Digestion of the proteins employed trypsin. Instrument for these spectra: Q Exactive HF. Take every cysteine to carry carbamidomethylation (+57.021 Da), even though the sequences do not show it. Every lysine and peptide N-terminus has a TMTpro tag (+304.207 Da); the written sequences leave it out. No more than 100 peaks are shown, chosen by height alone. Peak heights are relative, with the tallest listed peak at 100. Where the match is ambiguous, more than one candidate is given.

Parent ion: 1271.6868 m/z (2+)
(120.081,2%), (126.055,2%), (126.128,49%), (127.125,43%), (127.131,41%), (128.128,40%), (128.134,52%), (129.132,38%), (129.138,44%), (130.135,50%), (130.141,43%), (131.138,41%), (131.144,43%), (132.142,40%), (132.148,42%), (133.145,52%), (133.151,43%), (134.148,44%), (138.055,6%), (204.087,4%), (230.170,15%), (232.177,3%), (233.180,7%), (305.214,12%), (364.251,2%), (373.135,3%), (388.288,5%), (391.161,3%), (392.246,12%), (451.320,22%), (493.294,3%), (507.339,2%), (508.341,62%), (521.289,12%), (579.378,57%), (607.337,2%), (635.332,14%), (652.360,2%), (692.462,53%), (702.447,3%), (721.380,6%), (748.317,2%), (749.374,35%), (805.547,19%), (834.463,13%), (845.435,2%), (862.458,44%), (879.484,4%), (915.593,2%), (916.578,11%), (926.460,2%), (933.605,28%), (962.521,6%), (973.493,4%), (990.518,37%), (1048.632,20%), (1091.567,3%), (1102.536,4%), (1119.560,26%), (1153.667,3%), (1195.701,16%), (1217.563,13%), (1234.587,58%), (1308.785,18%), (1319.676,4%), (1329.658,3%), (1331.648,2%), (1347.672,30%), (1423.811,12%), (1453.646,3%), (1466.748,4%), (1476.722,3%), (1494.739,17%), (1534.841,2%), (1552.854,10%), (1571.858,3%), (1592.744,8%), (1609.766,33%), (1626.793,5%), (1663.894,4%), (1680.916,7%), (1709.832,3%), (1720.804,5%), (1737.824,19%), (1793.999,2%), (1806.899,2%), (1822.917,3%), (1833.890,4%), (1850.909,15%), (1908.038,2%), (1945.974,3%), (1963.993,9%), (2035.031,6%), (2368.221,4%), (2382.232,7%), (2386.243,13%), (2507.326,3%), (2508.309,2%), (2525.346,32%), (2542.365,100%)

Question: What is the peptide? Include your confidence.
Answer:
  SENNLQEDLFDQILAGK (prob. 99%)

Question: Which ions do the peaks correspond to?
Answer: 2542.365 = precursor, 508.341 = y2, 1234.587 = b8, 579.378 = y3, 692.462 = y4, 128.134 = reporter, 133.145 = reporter, 130.135 = reporter, 126.128 = reporter, 129.138 = reporter, 134.148 = reporter, 862.458 = b5, 131.144 = reporter, 130.141 = reporter, 127.125 = reporter, 133.151 = reporter, 132.148 = reporter, 127.131 = reporter, 131.138 = reporter, 128.128 = reporter, 132.142 = reporter, 129.132 = reporter, 990.518 = b6, 749.374 = b4, 1609.766 = b11, 1347.672 = b9, 933.605 = y6, 1119.560 = b7, 451.320 = y1, 1048.632 = y7, 805.547 = y5, 1737.824 = b12, 1308.785 = y9, 1494.739 = b10, 1195.701 = y8, 1850.909 = b13, 635.332 = b3, 834.463 = a5, 1217.563 = b8-NH3, 392.246 = b1, 521.289 = b2, 1423.811 = y10, 305.214 = tag ion, 916.578 = y6-NH3, 1552.854 = y11, 1963.993 = b14, 1592.744 = b11-NH3, 1680.916 = y12, 721.380 = a4, 2035.031 = b15, 962.521 = a6, 1720.804 = b12-NH3, 1663.894 = y12-NH3, 1833.890 = b13-NH3, 1102.536 = b7-NH3, 973.493 = b6-NH3, 1319.676 = a9, 1466.748 = a10, 1329.658 = b9-H2O, 1091.567 = a7, 1709.832 = a12, 391.161 = FDQ internal, 1476.722 = b10-H2O, 1945.974 = b14-H2O, 373.135 = QED internal, 1822.917 = a13, 493.294 = a2, 1793.999 = y13, 845.435 = b5-NH3, 120.081 = imm(F), 1908.038 = y14, 607.337 = a3, 1534.841 = y11-H2O, 364.251 = a1

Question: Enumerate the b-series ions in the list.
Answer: b1, b2, b3, b4, b5, b6, b7, b8, b9, b10, b11, b12, b13, b14 and b15.

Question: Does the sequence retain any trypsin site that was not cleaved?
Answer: It has none.